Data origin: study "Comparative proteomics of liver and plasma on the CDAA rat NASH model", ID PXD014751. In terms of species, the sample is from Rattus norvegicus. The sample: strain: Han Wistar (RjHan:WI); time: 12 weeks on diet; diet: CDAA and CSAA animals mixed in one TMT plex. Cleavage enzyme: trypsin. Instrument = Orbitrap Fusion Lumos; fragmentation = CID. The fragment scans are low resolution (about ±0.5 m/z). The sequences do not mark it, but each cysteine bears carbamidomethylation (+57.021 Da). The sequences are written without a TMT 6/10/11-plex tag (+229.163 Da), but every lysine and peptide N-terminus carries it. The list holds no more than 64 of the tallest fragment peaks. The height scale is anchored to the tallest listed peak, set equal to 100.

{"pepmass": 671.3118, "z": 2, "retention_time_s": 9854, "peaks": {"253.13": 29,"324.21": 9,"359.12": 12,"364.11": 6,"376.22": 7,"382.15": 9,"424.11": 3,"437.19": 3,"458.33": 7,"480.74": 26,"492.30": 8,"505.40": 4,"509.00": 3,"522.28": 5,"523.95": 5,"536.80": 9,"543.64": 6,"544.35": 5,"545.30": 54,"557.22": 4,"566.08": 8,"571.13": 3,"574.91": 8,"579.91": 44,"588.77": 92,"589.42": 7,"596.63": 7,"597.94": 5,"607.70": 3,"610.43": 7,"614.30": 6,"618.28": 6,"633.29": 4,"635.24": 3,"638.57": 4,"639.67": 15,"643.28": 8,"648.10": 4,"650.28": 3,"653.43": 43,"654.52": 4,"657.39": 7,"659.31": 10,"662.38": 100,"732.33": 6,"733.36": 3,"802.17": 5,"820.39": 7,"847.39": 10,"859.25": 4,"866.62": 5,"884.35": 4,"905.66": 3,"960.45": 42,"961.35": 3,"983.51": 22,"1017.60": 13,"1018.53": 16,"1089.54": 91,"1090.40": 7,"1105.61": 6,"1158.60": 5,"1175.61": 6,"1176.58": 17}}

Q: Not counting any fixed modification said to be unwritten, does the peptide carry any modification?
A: No, nothing to report.

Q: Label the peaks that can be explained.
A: 253.13 y2, 382.15 y3, 884.35 y7, 983.51 y8, 359.12 b1, 458.33 b2, 618.28 b3, 733.36 b4, 847.39 b5, 960.45 b6, 1089.54 b7, 1176.58 b8, 364.11 y3-H2O, 1158.60 b8-H2O, 662.38 parent-H2O²⁺, 961.35 b6+i, 1090.40 b7+i

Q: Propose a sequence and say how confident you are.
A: EVCDNLESF
Reliability: 0.99